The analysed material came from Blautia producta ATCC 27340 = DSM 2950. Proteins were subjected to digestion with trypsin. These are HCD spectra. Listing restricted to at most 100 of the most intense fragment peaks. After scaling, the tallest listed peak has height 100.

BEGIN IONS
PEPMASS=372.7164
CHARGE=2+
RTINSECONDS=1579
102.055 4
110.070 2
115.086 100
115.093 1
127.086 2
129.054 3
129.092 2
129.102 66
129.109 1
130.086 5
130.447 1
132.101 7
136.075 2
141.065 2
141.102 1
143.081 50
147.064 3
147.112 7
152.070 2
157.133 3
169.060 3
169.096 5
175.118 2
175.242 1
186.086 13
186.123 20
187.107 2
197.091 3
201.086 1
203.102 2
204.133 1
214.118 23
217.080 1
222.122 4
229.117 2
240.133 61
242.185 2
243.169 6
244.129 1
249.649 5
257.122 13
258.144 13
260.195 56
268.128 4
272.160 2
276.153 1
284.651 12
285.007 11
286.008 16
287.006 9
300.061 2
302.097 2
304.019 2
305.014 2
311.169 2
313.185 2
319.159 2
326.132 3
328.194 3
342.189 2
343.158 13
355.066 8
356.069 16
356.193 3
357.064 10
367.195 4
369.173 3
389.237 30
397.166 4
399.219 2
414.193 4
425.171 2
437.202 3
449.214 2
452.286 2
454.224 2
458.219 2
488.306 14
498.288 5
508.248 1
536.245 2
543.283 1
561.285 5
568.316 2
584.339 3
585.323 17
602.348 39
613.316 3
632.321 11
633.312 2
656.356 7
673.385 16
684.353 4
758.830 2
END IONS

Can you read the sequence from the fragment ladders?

Precursor (2+) at m/z 372.7164: neutral mass 743.418 Da.

y series, reading in from the C-terminus, initial value water plus a proton (19.018):
y1 132.101: +113.083 = L/I
y2 260.195: +128.094 = K
y3 389.237: +129.042 = E
y4 488.306: +99.069 = V
y5 602.348: +114.042 = N
y6 673.385: +71.037 = A
Taking the last y ion from MH+ leaves 71.04 = A

In the b series, reading runs from the N-terminus and begins at a proton (1.007):
b2 143.081: +142.074 = maybe A + A
b3 257.122: +114.041 = N
b4 356.193: +99.071 = V
(MH+ - H2O) less the final b ion: 370.22 = an open gap

The peptide AANVEKL is the match, with a theoretical mass of 743.418 Da. Note that the steps do not separate L from I.

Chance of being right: 99%
Ions assigned: immonium E (102.055), a2 (115.086), y1 (132.101), b2 (143.081), int. AN (186.086), int. NV-CO (186.123), int. NV (214.118), int. VE (229.117), int. EK-H2O (240.133), y2-H2O (242.185), y2-NH3 (243.169), b3 (257.122), int. EK (258.144), y2 (260.195), y6-H2O(2+) (328.194), int. NVE (343.158), b4 (356.193), y3 (389.237), int. ANVE (414.193), y4 (488.306), y5-H2O (584.339), y5-NH3 (585.323), y5 (602.348), y6-NH3 (656.356), y6 (673.385)